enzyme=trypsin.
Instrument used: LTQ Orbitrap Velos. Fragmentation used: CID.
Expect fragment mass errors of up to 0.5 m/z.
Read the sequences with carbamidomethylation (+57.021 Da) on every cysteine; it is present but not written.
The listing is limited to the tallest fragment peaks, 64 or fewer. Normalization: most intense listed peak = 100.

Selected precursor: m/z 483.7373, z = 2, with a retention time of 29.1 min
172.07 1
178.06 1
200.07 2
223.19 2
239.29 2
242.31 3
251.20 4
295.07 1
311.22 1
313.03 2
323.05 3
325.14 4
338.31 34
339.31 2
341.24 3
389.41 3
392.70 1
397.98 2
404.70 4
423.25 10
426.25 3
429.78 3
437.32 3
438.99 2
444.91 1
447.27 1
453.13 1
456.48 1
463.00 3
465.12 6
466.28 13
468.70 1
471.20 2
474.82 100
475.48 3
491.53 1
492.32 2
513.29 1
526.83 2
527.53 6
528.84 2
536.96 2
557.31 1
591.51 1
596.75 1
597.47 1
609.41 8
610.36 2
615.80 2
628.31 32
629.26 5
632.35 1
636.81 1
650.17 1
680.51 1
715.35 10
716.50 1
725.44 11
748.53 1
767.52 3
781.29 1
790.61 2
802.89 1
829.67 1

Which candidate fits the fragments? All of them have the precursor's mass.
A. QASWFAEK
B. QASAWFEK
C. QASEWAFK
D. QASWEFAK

Option B: QASAWFEK. b and y ions that find a matching peak: 3 for A, 5 for B, 3 for C and 3 for D.

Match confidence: 0.90
Peaks accounted for: 200.07 [b2], 341.24 [b4-NH3], 423.25 [y3], 474.82 [precursor-H2O^2], 609.41 [y4], 610.36 [y4+i], 767.52 [y6]